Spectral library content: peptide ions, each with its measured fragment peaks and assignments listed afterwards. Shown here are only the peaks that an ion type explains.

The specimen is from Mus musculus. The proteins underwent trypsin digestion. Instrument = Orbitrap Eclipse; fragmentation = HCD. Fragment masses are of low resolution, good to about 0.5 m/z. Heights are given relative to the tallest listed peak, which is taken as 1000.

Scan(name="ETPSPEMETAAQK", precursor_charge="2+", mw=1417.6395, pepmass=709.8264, peaks={203.10: (95, "a2"), 213.15: (45, "b2-H2O"), 231.34: (95, "b2"), 502.79: (1000, "y9²⁺"), 594.77: (463, "y11²⁺"), 647.59: (95, "y6"), 700.89: (130, "parent-H2O²⁺"), 778.31: (149, "y7"), 1004.49: (682, "y9"), 1005.38: (88, "y9 isotope")})
Posterior probability: 99%

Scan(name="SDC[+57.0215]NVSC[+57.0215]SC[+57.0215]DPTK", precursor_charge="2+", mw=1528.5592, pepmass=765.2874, peaks={203.12: (70, "b2"), 230.20: (53, "y2-H2O"), 327.23: (56, "y3-H2O"), 345.24: (250, "y3"), 363.10: (49, "b3"), 460.24: (111, "y4"), 477.18: (70, "b4"), 576.17: (187, "b5"), 620.43: (77, "y5"), 707.35: (126, "y6"), 867.36: (200, "y7"), 954.45: (1000, "y8"), 1053.51: (181, "y9")})
Posterior probability: 99%

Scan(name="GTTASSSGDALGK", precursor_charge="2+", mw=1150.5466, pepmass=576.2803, peaks={186.09: (112, "y2-H2O"), 204.20: (245, "y2"), 242.07: (262, "b3-H2O"), 260.10: (177, "b3"), 313.20: (167, "b4-H2O"), 317.19: (150, "y3"), 388.38: (117, "y4"), 486.29: (110, "y5-NH3"), 497.27: (164, "y11²⁺"), 503.12: (102, "y5"), 560.39: (227, "y6"), 567.24: (559, "parent-H2O²⁺"), 647.26: (173, "y7"), 734.31: (511, "y8"), 735.15: (187, "y8 isotope"), 821.38: (1000, "y9"), 892.57: (572, "y10"), 893.52: (202, "y10 isotope"), 993.57: (157, "y11")})
Posterior probability: 99%

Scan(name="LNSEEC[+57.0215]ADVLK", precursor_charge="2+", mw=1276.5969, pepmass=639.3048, peaks={200.17: (72, "a2"), 211.18: (169, "b2-NH3"), 228.11: (295, "b2"), 260.29: (76, "y2"), 298.13: (51, "b3-NH3"), 315.16: (59, "b3"), 359.20: (74, "y3"), 427.20: (36, "b4-NH3"), 474.33: (106, "y4"), 475.36: (36, "y4 isotope"), 545.37: (85, "y5"), 573.83: (145, "y10-H2O²⁺"), 630.32: (127, "parent-H2O²⁺"), 688.42: (33, "y6-NH3"), 705.44: (277, "y6"), 816.41: (62, "y7-H2O"), 834.35: (391, "y7"), 835.29: (56, "y7 isotope"), 945.47: (35, "y8-H2O"), 963.46: (261, "y8"), 1032.57: (40, "y9-H2O"), 1050.58: (1000, "y9")})
Posterior probability: 99%